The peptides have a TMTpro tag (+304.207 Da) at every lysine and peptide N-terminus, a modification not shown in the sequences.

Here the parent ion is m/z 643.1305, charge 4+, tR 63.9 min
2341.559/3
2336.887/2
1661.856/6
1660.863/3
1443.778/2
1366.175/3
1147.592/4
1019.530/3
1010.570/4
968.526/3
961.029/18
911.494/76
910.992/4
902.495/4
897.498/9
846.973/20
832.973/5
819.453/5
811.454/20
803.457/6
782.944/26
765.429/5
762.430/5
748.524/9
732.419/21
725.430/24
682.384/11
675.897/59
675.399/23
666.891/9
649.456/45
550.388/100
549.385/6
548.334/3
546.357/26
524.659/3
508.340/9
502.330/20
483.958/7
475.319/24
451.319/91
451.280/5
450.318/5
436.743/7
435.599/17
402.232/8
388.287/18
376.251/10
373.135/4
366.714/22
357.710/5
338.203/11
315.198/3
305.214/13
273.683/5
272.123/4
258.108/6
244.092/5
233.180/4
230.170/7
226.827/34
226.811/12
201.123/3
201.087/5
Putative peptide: AVAEGAS(fo)KVDGAEVVVK, fairly high
Intensity explained: 70%; Bonds covered: 15 of 16; Neutral mass: 2568.493 Da; Stretches of unproven order: S7-K8
Peak assignments: internal-AE = 201.087; internal-GAS(fo) = 244.092; internal-AEG = 258.108; internal-VDG = 272.123; whole tag = 305.214; internal-EGAS(fo) = 373.135; b1 = 376.251; y1 = 451.319; b2 = 475.319; b3 = 546.357; internal-S(fo)K = 548.334; y2 = 550.388; y3 = 649.456; b8-18^2 = 666.891; b4 = 675.399; b8^2 = 675.897; b9^2 = 725.430; b5 = 732.419; y4 = 748.524; internal-S(fo)KVD = 762.430; b10^2 = 782.944; b6 = 803.457; b11^2 = 811.454; b12^2 = 846.973; b13-18^2 = 902.495; b13^2 = 911.494; b14^2 = 961.029; b15^2 = 1010.570

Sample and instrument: Proteins were proteolysed with trypsin. The mass spectrometer was Orbitrap Fusion Lumos.